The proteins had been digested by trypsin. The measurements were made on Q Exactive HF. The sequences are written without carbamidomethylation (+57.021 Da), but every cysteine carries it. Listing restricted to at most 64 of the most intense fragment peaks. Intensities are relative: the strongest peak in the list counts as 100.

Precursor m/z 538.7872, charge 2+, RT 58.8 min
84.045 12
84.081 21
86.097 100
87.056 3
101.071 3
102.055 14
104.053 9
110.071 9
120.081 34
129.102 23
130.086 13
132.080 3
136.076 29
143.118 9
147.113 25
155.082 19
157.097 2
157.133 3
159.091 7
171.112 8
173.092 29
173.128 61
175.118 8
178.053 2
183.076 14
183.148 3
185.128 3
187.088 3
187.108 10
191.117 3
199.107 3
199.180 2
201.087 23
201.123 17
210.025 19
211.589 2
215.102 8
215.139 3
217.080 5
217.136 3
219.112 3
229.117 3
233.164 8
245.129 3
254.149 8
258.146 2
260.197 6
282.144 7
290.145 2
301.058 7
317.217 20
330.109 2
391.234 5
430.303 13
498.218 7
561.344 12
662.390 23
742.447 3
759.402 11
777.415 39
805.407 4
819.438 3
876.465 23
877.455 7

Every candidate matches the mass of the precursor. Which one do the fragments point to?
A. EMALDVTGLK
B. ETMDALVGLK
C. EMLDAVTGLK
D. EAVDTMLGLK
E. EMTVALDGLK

Option: D; peptide: EAVDTMLGLK. Looking at matched b and y ions, we get 3 for A, 3 for B, 3 for C, 8 for D and 3 for E.

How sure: 99%
Marked peaks: 84.045 (imm E-H2O) | 84.081 (imm K-NH3) | 86.097 (imm L/I) | 102.055 (a1) | 104.053 (imm M) | 129.102 (y1-H2O) | 130.086 (y1-NH3) | 143.118 (AV-CO internal) | 147.113 (y1) | 171.112 (AV internal) | 173.092 (a2) | 183.076 (b2-H2O) | 187.108 (VD-CO internal) | 201.087 (b2) | 215.102 (VD internal) | 217.080 (DT internal) | 260.197 (y2) | 282.144 (b3-H2O) | 317.217 (y3) | 430.303 (y4) | 498.218 (b5-H2O) | 561.344 (y5) | 662.390 (y6) | 759.402 (y7-H2O) | 777.415 (y7)